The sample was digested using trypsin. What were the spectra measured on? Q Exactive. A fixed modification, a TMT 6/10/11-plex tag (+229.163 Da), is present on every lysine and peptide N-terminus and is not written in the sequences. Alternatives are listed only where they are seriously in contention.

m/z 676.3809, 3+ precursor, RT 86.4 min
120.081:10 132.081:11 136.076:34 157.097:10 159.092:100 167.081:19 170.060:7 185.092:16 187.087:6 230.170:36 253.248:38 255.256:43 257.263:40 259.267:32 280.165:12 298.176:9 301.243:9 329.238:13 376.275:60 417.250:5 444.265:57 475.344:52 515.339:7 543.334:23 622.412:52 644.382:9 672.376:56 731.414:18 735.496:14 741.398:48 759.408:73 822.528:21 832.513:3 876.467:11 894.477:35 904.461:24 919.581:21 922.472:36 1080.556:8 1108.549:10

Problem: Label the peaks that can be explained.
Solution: 120.081 imm(F), 136.076 imm(Y), 157.097 internal PS-CO, 159.092 imm(W), 167.081 internal PS-H2O, 185.092 internal PS, 230.170 tag ion, 280.165 internal PSL-H2O, 298.176 internal PSL, 301.243 a1, 329.238 b1, 376.275 y1, 444.265 b2, 475.344 y2, 515.339 a3, 543.334 b3, 622.412 y3, 644.382 a4, 672.376 b4, 731.414 a5, 735.496 y4, 741.398 b5-H2O, 759.408 b5, 822.528 y5, 894.477 a6, 904.461 b6-H2O, 919.581 y6, 922.472 b6, 1080.556 a7, 1108.549 b7

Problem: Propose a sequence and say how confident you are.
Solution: VDVESYWPSLFVK (firm, 99%)

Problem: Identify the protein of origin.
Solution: 1-deoxy-D-xylulose-5-phosphate synthase (KIW84_071801, A0A9D4VKE0, Pisum sativum), residues 36 to 48; it is shared, with other genes numbering 3.